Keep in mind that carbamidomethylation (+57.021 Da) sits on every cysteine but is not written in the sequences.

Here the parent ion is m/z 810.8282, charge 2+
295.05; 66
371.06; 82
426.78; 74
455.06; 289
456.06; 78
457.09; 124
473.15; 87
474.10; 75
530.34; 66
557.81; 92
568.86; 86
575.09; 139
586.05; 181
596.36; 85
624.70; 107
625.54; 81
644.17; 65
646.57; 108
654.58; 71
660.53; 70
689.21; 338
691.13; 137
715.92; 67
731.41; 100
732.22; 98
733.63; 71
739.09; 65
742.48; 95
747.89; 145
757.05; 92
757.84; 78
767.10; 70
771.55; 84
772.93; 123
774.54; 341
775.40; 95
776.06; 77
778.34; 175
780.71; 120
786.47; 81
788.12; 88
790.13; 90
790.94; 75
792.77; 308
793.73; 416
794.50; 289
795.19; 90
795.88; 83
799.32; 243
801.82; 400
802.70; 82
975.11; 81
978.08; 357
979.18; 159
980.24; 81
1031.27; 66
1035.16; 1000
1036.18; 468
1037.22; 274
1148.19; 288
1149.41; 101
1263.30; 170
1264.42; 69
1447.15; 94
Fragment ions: 455.06 b4-H2O, 456.06 b4-H2O 13C, 575.09 y10^2+, 586.05 b5, 689.21 y12^2+, 691.13 y5, 788.12 y6-H2O, 801.82 precursor-H2O^2+, 978.08 y8, 979.18 y8 13C, 1031.27 a10, 1035.16 y9, 1036.18 y9 13C, 1148.19 y10, 1263.30 y11, 1264.42 y11 13C
Ranked matches:
1) EDLDLGGDDEEEER (prob. 90%)
Mods: none; Chemical formula: C63H97N17O33; Matched intensity: 43%; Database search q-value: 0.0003; Protein match: Histidine kinase/HSP90-like ATPase domain-containing protein (KP509_31G021500, A0A8T2QW36); Residues: 620-633; Observed mass: 1619.642 Da; Order not fixed by the main ion series: E1-D2, G7-D9, E10-R14

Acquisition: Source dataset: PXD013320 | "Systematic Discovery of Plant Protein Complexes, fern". The origin of the sample is Ceratopteris richardii. enzyme=trypsin. The measurements were made on Orbitrap Fusion. Low-resolution MS/MS; allow 0.5 m/z on fragment masses.